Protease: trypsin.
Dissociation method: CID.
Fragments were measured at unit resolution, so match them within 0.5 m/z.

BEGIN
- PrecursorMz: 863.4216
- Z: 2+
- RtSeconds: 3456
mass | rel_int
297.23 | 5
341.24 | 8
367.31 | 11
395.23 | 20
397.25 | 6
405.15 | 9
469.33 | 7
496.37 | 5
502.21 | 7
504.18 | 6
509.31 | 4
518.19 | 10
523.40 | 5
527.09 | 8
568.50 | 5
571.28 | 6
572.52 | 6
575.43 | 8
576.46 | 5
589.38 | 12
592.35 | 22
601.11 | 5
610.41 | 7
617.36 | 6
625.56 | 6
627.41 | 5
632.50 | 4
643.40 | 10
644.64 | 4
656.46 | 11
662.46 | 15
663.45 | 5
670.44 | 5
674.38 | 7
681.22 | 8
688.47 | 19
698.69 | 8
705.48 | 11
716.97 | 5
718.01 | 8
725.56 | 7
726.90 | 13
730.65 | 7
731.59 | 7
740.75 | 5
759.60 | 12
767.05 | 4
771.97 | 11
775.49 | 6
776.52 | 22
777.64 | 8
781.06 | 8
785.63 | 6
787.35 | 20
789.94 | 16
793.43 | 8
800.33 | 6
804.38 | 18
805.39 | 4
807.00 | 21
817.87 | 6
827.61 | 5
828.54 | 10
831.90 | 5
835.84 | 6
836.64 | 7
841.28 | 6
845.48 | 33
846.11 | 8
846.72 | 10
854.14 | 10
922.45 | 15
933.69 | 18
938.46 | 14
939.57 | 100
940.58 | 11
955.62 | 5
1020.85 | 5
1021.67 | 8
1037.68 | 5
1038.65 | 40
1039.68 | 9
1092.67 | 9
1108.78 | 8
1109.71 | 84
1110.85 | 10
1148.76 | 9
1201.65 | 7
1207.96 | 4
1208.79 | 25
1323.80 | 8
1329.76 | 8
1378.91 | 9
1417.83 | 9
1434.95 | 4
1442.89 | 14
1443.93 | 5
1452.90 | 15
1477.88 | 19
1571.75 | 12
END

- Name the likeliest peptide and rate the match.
  LC[Carbamidomethyl]EDVAVYNHQIEK[Label:13C(6)15N(2)]
Confidence: near certain, 99%

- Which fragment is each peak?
  y7	939.57
y9	1109.71
y8	1038.65
y10	1208.79
y6	776.52
y13^2	807.00
b7	787.35
b6	688.47
y12	1452.90
y5	662.46
b12	1442.89
y12^2	726.90
b13	1571.75
a5	589.38
y7 iso1	940.58
b4	518.19
y9 iso1	1110.85
y9-NH3	1092.67
y8 iso1	1039.68
y11	1323.80
y8-NH3	1021.67
y6 iso1	777.64
b11	1329.76
b10	1201.65
b5	617.36
y3	397.25
b12 iso1	1443.93
b6-H2O	670.44
y5 iso1	663.45

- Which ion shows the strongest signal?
  For m/z 939.57, the assignment is y7: the last 7 residues (YNHQIEK), charge 1+.

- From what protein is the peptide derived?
  Pyruvate oxidase (poxB, A0A0H3KIX5), residues 122 to 135.

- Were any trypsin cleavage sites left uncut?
  None were missed.

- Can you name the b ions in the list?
  b4, b5, b6, b7, b10, b11, b12 and b13.